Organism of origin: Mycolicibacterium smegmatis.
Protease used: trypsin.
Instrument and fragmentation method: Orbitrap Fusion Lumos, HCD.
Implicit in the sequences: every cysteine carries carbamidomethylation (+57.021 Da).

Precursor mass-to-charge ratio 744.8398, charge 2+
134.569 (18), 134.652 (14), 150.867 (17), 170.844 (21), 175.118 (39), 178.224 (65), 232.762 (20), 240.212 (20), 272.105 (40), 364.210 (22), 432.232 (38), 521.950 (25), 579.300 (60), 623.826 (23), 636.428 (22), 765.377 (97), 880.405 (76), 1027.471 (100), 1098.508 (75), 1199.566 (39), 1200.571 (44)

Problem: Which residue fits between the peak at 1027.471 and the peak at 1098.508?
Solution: Measured gap 71.037 versus residue mass 71.037: a match to alanine (A).

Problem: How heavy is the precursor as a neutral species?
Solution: 1487.665 Da [(m/z − 1.00728) × 2].

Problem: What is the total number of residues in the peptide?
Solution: The peptide is 12 residues long.

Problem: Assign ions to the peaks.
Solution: y1 +R = 175.12 | y3 +AW = 432.23 | y4 +F = 579.30 | y5 +W = 765.38 | y6 +D = 880.41 | y7 +F = 1027.47 | y8 +A = 1098.51 | b3-H2O = 272.11

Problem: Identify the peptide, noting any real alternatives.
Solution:
1. ASMTAFDWFAWR (near certain, 99%)

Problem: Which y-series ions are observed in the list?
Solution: y1, y3, y4, y5, y6, y7 and y8.